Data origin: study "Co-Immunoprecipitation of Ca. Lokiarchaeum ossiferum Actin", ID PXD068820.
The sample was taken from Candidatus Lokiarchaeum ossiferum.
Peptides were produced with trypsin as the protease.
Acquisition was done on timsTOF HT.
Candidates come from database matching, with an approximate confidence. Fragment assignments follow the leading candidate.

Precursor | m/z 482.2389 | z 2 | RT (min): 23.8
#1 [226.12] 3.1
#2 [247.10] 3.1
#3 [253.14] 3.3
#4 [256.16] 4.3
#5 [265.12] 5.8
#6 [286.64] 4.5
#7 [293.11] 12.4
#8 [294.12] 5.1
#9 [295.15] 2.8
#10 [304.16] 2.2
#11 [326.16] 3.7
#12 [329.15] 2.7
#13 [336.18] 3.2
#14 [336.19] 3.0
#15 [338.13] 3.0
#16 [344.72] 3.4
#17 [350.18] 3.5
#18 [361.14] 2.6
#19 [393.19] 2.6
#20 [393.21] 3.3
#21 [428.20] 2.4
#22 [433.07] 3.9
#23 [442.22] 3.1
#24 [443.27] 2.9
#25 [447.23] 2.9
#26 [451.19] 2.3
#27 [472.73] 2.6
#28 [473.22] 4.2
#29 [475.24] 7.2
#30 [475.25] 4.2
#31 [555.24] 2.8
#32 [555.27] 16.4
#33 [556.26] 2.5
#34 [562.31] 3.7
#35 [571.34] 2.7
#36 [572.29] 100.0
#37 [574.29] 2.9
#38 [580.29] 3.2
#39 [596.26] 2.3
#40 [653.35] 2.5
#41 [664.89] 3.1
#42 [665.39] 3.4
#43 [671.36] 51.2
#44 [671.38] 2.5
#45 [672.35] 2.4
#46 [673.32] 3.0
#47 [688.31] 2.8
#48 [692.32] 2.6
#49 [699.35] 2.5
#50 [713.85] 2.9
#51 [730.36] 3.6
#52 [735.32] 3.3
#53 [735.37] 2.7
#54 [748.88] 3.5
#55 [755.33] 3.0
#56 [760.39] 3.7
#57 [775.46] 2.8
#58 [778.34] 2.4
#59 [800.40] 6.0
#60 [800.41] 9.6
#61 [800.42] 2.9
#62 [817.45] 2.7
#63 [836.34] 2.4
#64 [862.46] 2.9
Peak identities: [(475.24, "y3"), (572.29, "y4"), (671.36, "y5"), (336.18, "y5++"), (800.41, "y6"), (293.11, "b2"), (295.15, "y2-NH3"), (555.27, "y4-NH3"), (265.12, "a2")]
Peptide call: YEVPYHR (near certain, 99%)
Backbone bonds with an ion: 4 of 6 | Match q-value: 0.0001 | Organism: Candidatus Lokiarchaeum | Residues whose order the peaks leave open: Y5-R7